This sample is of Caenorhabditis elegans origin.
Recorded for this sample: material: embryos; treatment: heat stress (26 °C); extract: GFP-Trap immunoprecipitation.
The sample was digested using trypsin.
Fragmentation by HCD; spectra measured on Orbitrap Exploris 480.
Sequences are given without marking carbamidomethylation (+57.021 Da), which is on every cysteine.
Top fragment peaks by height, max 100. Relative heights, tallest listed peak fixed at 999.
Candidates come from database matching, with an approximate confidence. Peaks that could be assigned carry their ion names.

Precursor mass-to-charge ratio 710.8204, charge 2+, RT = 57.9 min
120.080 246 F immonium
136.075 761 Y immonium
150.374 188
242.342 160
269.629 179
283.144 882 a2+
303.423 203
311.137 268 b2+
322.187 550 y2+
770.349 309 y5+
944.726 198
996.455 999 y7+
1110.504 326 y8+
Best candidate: YFNPEWFDFR
Match confidence: 0.90
Other possibilities: n/a
PTMs: none
Error: +1.0 ppm
Bond coverage: 4 of 9
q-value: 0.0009
Protein: Asparagine synthetase [glutamine-hydrolyzing] (asns-2, Q21463)